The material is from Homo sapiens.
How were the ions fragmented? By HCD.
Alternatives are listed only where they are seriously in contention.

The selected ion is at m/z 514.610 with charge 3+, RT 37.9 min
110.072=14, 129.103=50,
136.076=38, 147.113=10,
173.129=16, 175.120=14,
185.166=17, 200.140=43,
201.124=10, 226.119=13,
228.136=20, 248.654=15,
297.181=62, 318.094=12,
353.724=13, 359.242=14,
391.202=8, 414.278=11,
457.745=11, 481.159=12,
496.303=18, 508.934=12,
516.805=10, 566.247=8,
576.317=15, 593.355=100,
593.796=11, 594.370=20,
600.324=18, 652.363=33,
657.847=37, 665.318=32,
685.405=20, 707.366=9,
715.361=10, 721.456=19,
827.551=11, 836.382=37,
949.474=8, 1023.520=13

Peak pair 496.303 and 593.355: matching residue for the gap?
The observed gap, 97.052, agrees with the residue mass of proline (P), 97.053.

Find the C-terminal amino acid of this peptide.
R = arginine.

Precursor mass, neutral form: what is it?
1540.808 Da, from (m/z − 1.00728) × 3.

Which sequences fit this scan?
{"KNLYSDDIPHALR": "high, 99%"}

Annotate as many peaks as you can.
110.072 (immonium H) | 136.076 (immonium Y) | 175.120 (y1) | 200.140 (internal NL-CO) | 226.119 (b2-NH3) | 228.136 (internal NL) | 248.654 (y4^2) | 297.181 (y5^2) | 318.094 (internal SDD) | 353.724 (y6^2) | 359.242 (y3) | 391.202 (internal NLY) | 481.159 (internal YSDD) | 496.303 (y4) | 508.934 (precursor-NH3^3) | 593.355 (y5) | 593.796 (y10^2) | 707.366 (y12^2) | 836.382 (b7) | 949.474 (b8) | 1023.520 (y9)

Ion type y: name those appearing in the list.
y1, y3, y4, y5, y6, y9, y10 and y12.

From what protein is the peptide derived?
Eukaryotic translation initiation factor 3 subunit E (EIF3E, P60228), residues 59 to 71.

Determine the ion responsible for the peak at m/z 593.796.
Identity of m/z 593.796: y10^2 - the last 10 residues (YSDDIPHALR), charge 2+.